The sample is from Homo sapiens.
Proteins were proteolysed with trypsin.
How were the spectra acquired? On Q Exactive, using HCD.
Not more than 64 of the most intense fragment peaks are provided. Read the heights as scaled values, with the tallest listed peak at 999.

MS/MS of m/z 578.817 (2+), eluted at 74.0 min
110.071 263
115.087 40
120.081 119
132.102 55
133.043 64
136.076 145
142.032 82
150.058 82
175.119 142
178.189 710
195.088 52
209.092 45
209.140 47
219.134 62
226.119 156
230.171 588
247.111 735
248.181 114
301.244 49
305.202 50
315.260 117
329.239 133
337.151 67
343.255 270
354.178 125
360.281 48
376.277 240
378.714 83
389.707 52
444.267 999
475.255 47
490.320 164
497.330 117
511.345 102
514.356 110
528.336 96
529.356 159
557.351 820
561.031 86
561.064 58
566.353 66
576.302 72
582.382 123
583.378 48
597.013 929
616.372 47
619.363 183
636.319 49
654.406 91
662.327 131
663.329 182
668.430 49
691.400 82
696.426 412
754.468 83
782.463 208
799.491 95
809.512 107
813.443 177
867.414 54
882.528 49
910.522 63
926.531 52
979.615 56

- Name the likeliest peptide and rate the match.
  [TMT6plex]-VDIPQQPM, probability 99%

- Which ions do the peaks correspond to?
  y1 (150.058); tag ion (230.171); y2 (247.111); a1 (301.244); b1 (329.239); int. PQQ (354.178); b2 (444.267); a3 (529.356); b3 (557.351); b4 (654.406); a5 (754.468); b5 (782.463); a6 (882.528); b6 (910.522)